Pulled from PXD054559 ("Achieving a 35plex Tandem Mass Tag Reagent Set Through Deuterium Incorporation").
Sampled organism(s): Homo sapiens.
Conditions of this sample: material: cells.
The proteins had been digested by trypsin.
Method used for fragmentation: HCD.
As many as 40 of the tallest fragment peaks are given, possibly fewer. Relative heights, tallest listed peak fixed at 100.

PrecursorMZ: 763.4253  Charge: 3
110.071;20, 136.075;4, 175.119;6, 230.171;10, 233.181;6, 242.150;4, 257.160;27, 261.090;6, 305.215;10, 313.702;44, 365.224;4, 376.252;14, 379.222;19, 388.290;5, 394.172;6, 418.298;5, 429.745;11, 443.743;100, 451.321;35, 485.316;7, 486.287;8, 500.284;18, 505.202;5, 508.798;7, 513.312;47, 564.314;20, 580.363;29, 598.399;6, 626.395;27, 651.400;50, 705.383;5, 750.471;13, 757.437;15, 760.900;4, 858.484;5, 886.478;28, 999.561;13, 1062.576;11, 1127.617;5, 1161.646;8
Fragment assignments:
110.071: immonium H
242.150: internal-IQ
257.160: b2²⁺
261.090: internal-ME
305.215: intact tag
313.702: b3²⁺
376.252: b1
379.222: b4²⁺
443.743: b5²⁺
451.321: y1
485.316: a2
500.284: b6²⁺
513.312: b2
564.314: b7²⁺
580.363: y2
598.399: a3
626.395: b3
651.400: y3
750.471: y4
757.437: b4
760.900: b12-H2O²⁺
858.484: a5
886.478: b5
999.561: b6
1062.576: y8
1127.617: b7
1161.646: y9
Call: [TMTpro]-AHLMEIQVN[Ammonia-loss]GGTVAEK[TMTpro]
Estimated confidence: fair, 70%
Not ruled out: something unlisted, speculative, 30%
Neutral mass: 2287.254 Da